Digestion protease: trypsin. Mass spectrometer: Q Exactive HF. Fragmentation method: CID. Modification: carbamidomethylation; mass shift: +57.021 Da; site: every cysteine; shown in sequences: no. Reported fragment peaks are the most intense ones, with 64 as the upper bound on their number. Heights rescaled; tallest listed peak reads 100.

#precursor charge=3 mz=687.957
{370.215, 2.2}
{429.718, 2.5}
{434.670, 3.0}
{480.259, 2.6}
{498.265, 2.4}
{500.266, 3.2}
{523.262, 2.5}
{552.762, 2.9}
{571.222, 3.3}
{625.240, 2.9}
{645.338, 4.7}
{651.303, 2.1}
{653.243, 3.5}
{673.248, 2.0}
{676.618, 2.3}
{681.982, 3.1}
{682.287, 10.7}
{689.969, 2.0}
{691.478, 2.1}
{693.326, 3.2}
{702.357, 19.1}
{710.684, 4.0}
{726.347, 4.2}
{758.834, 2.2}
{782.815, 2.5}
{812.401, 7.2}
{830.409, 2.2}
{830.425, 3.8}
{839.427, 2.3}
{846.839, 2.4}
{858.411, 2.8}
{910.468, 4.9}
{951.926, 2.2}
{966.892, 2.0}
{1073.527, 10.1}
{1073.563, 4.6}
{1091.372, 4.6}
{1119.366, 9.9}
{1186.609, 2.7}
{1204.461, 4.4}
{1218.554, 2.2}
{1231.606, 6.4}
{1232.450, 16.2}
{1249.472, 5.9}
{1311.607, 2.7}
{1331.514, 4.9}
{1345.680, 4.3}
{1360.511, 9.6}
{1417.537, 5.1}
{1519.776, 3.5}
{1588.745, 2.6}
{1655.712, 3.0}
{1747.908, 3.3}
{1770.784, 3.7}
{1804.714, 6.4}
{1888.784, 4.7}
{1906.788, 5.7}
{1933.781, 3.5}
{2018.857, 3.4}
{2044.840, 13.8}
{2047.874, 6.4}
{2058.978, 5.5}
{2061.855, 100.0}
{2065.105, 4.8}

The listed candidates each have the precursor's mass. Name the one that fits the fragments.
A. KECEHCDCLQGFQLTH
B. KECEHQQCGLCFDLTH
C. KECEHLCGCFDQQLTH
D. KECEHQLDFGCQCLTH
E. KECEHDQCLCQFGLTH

Answer: A
The b and y ions that match come to 15 for A, 5 for B, 7 for C, 5 for D and 7 for E.

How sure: very strong
Assignments:
y(3) +LTH: 370.22
y(4) +Q: 498.27
y(5) +F: 645.34
y(6) +G: 702.36
y(7) +Q: 830.41
y(10) +DCL: 1218.55
y(14): 1804.71
y(15) +E: 1933.78
b(8): 1119.37
b(9) +L: 1232.45
b(10) +Q: 1360.51
b(11) +G: 1417.54
b(12)++ +F: 782.82
b(13)++ +Q: 846.84
b(15) +LT: 1906.79
y(4)-H2O: 480.26
y(7)-H2O: 812.40
b(15)-H2O: 1888.78
a(8): 1091.37
a(9): 1204.46
prec-NH3+++: 682.29
prec: 2061.86